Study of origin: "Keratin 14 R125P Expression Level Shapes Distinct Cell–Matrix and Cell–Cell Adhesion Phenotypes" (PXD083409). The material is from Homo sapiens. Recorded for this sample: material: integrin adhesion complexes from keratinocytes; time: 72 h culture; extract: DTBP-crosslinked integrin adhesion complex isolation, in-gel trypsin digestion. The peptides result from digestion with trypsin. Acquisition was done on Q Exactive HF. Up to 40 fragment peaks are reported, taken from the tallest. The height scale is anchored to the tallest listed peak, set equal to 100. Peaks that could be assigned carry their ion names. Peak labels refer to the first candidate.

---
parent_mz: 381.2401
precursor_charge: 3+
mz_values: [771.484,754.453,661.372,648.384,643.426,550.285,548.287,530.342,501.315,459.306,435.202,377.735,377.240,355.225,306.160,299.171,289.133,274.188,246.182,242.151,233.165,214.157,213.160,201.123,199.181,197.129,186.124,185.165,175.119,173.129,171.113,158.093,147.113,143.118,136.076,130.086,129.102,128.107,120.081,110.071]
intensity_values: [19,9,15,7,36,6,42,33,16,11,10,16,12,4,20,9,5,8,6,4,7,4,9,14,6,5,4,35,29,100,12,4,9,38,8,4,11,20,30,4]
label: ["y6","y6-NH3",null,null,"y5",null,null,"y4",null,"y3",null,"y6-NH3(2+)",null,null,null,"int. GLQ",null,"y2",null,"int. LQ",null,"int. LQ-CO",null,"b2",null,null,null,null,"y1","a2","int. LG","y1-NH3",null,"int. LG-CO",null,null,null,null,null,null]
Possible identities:
1. SLGLQLAK(cam)VR (0.90)
Modifications: carbamidomethylation on K8
Precursor mass error: +0.5 ppm
Backbone bonds with an ion: 7 of 9
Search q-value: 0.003
Protein match: Laminin subunit gamma-2 (LAMC2, Q13753)
Observed mass: 1140.698 Da
Order taken from the database: S1-L2, G3-L4